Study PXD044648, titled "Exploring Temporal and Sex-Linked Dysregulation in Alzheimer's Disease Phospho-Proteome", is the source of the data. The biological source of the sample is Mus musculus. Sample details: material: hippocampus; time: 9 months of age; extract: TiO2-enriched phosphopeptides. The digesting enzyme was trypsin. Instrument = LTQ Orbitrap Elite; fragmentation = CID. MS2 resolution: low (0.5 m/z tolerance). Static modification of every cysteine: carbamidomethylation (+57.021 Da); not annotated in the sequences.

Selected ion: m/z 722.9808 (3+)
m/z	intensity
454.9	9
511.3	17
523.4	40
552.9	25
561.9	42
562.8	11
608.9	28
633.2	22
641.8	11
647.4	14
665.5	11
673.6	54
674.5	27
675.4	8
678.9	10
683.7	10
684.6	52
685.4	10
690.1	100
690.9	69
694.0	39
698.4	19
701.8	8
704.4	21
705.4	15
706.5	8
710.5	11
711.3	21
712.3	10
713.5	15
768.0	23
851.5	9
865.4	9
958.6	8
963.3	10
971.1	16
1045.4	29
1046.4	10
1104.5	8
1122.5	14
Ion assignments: 704.4: y6, 1045.4: y9, 523.4: y9^2+, 684.6: y18^3+, 454.9: b8^2+, 511.3: b9^2+, 1122.5: b10, 561.9: b10^2+, 1104.5: b10-18, 552.9: b10-18^2+, 633.2: y5 or b6, 768.0: y13^2+ or b14^2+, 690.1: parent-98^3+, 1046.4: y9 isotope
Assignment: DEHGGHQFLTPDEAPS(+79.97)PPR - highly likely, 90%
Elemental formula: C90H132N27O34P
Error: +1.8 ppm
Share of listed intensity explained: 47%
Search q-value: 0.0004
Taxon: Mus musculus
Observed mass: 2165.921 Da